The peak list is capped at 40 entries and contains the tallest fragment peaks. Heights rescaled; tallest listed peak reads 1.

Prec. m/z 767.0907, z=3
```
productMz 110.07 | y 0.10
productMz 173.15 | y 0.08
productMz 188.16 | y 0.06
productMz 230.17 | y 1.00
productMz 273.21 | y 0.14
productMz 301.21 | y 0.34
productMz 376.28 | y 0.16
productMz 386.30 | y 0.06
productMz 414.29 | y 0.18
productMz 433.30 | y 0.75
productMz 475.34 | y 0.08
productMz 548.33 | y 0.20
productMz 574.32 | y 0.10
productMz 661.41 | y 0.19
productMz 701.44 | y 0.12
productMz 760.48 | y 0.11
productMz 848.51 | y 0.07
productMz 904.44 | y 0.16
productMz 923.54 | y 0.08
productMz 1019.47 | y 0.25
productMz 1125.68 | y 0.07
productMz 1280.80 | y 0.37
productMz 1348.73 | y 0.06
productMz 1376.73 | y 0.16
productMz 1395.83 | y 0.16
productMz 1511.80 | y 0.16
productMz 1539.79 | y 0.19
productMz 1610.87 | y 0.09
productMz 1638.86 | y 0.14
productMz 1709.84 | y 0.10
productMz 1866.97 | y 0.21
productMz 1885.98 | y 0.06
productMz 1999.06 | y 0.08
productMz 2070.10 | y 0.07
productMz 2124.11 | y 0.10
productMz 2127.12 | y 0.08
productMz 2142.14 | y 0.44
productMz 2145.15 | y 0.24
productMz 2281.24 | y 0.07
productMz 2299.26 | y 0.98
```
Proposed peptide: (+229.16)-ALC(+57.02)TNDDK(+229.16)YVIDGK(+229.16) - 99%
Mods: a TMT 6/10/11-plex tag on the N-terminus, carbamidomethylation on C3, a TMT 6/10/11-plex tag on K8 and a TMT 6/10/11-plex tag on K14 | Elemental formula: C92[13C]12H170N21[15N]3O31S | Monoisotopic mass: 2298.2498 Da | Error: +0.2 ppm | Cleavages seen: 11 of 13 | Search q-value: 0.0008 | Neutral mass: 2298.250 Da | Order taken from the database: T4-D6
Fragment assignments: cleaved tag = 230.17 | a1 = 273.21 | b1 = 301.21 | y1 = 376.28 | a2 = 386.30 | b2 = 414.29 | y2 = 433.30 | y3 = 548.33 | b3 = 574.32 | y4 = 661.41 | y5 = 760.48 | b6 = 904.44 | y6 = 923.54 | b7 = 1019.47 | y7 = 1280.80 | a8 = 1348.73 | b8 = 1376.73 | y8 = 1395.83 | a9 = 1511.80 | b9 = 1539.79 | a10 = 1610.87 | b10 = 1638.86 | b12 = 1866.97 | y12 = 1885.98 | y13 = 1999.06 | parent = 2299.26

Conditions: The sample was taken from Homo sapiens. Experimental condition: strain: iPSC line with NKX2-1 GFP and SFTPC tdTomato reporters; material: iPSC-derived alveolar epithelial type 2 cells; genotype: doxycycline-inducible KRAS G12D in AAVS1; extract: whole proteome; tmt mix: doxycycline vs vehicle. Enzymatic digestion was performed using trypsin. The experiment used Q Exactive HF-X as its mass spectrometer. Note that fragments of known charge are reported as if singly charged.